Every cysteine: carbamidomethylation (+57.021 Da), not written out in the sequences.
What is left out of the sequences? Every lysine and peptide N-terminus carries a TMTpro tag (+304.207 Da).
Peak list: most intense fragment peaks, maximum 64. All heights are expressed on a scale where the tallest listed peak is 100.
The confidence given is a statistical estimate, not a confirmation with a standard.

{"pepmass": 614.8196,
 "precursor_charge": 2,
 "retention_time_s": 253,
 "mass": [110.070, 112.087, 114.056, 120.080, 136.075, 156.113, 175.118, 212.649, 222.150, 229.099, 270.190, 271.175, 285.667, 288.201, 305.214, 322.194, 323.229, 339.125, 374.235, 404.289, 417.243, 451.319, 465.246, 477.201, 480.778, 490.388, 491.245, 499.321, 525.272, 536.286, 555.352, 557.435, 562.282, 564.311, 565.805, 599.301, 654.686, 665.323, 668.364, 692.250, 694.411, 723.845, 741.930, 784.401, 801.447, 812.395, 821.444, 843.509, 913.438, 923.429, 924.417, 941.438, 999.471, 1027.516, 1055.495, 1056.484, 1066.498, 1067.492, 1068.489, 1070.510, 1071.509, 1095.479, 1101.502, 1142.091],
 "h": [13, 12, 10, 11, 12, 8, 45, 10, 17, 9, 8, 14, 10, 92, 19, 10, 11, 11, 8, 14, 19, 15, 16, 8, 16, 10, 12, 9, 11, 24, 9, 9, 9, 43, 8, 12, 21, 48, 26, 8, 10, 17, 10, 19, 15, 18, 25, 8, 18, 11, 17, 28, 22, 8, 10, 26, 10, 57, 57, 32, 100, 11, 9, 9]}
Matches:
1) CAEFELR | 98%
PTMs: only the fixed ones
Theoretical neutral mass: 1227.6242 Da
Share of listed intensity explained: 36%
Bond coverage: 6 of 6
Species: Homo sapiens
Neutral mass: 1227.625 Da
Identified fragments: 112.09: immonium R-NH3, 120.08: immonium F, 175.12: y(1), 270.19: y(2)-H2O, 271.18: y(2)-NH3, 288.20: y(2), 305.21: intact tag, 417.24: y(3), 465.25: b(1), 536.29: b(2), 564.31: y(4), 665.32: b(3), 784.40: a(4), 812.40: b(4), 913.44: a(5), 923.43: b(5)-H2O, 941.44: b(5)

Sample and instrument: The sample originates from Homo sapiens. Sample conditions: run type: fraction series; material: spinal cord tissue; extract: high-pH reversed-phase peptide fraction; fraction: 55. Digestion was done with trypsin. Mass spectrometer: Orbitrap Astral. Fragmentation method: HCD.